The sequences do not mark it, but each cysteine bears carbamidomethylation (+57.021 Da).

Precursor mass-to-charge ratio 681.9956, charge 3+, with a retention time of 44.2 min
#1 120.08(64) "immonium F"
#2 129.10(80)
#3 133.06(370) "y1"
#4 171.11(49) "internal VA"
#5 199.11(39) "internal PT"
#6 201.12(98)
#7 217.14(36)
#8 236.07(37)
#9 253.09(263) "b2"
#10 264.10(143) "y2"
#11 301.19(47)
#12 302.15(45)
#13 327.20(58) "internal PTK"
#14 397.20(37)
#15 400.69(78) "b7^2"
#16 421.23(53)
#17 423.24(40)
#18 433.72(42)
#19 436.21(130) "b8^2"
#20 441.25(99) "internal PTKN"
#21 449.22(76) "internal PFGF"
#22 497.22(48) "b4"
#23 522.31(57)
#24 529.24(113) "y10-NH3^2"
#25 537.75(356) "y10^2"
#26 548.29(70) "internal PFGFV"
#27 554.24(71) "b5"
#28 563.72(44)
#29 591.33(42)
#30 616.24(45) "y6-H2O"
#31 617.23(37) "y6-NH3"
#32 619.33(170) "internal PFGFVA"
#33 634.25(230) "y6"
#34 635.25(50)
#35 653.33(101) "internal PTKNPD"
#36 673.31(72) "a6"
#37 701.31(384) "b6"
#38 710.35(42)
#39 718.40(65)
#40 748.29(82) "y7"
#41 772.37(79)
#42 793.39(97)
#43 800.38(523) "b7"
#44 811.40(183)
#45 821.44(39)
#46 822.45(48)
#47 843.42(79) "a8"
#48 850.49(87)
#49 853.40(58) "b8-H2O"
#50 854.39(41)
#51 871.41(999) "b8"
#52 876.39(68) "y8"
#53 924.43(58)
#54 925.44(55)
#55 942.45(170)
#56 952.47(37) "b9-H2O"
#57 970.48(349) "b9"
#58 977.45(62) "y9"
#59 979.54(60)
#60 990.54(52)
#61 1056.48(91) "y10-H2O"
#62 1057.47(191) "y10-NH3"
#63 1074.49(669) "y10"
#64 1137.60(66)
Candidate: DHPFGFVAVPTKNPDGTMN
Confidence: 99%
Mods: none
Calculated monoisotopic mass: 2042.9520 Da
Mass error: +6.3 ppm
Matched intensity: 77%
Bonds covered: 13 of 18
Observed mass: 2042.965 Da

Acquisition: Source species: Homo sapiens. Ions fragmented via HCD.